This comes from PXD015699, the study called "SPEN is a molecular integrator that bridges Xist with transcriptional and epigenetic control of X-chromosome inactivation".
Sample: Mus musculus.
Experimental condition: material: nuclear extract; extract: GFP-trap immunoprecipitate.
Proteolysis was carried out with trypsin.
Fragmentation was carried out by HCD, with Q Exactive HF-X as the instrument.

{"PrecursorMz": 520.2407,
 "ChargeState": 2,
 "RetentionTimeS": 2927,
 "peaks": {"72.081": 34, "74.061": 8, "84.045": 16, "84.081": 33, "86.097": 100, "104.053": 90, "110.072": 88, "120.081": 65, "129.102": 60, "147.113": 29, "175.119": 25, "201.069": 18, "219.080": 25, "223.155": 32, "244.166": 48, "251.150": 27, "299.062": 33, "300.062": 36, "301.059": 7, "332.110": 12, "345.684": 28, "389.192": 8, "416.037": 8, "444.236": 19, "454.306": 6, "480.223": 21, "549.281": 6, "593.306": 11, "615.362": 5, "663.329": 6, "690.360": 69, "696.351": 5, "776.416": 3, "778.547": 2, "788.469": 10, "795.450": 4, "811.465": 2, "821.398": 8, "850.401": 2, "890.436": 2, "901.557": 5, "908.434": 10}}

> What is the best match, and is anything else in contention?
1) MSMPIMSSR 99%

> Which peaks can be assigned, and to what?
86.097 L/I immonium, 104.053 M immonium, 175.119 y1+, 201.069 b2-H2O+, 219.080 b2+, 332.110 b3-H2O+, 345.684 y6++, 480.223 y4+, 593.306 y5+, 690.360 y6+, 821.398 y7+, 908.434 y8+

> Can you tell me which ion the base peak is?
That peak, m/z 86.097, is L/I immonium: the immonium ion of leucine or isoleucine.

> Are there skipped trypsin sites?
Missed cleavages: none.

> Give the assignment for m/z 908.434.
That's y8+ at m/z 908.434, in other words the last 8 residues (SMPIMSSR), charge 1+.

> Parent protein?
ATP-dependent RNA helicase DHX33 (Dhx33, Q80VY9), residues 597 to 605.